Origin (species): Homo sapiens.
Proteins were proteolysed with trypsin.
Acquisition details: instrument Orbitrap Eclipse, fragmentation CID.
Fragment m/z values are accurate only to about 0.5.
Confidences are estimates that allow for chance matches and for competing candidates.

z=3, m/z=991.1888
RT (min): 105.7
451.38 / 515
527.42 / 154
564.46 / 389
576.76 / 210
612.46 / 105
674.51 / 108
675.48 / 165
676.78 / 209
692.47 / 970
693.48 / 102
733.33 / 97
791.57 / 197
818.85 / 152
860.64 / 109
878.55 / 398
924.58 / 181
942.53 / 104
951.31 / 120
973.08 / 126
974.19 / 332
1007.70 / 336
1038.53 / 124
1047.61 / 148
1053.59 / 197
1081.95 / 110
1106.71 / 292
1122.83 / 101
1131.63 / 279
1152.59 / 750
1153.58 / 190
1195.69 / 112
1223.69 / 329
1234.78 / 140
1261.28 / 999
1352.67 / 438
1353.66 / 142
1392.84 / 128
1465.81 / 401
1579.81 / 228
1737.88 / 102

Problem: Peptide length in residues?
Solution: Residue count: 22.

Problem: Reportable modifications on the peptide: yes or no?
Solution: Yes. Present: a TMTpro tag on the N-terminus, oxidation on M1 and a TMTpro tag on K22.

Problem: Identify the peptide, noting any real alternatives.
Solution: (tmtpro)-M(ox)ESADQAVAELNGTQVESVQLK(tmtpro)
Match probability: 99%

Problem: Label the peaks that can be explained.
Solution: y1 at 451.38, b7(2+) at 527.42, y2 at 564.46, b9(2+) at 612.46, y3-H2O at 674.51, y3-NH3 at 675.48, y3 at 692.47, y3 iso1 at 693.48, b11(2+) at 733.33, y4 at 791.57, b13(2+) at 818.85, y5-H2O or b14-H2O(2+) at 860.64, y5 at 878.55, b15-H2O(2+) at 924.58, y15-H2O(2+) at 951.31, b16-H2O(2+) at 974.19, y6 at 1007.70, b17-H2O(2+) at 1038.53, b17(2+) at 1047.61, b7 at 1053.59, y7 at 1106.71, b19-H2O(2+) at 1131.63, b8 at 1152.59, b8 iso1 at 1153.58, a9 or b20-H2O(2+) at 1195.69, b9 at 1223.69, y8 at 1234.78, b10 at 1352.67, b10 iso1 at 1353.66, y10 at 1392.84, b11 at 1465.81, b12 at 1579.81, b14 at 1737.88

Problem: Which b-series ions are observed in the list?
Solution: b7, b8, b9, b10, b11, b12, b13, b14 and b17.

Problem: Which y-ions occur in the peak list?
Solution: y1, y2, y3, y4, y5, y6, y7, y8 and y10.

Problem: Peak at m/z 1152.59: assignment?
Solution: Assignment for m/z 1152.59: b8, i.e. the first 8 residues (MESADQAV), charge 1+.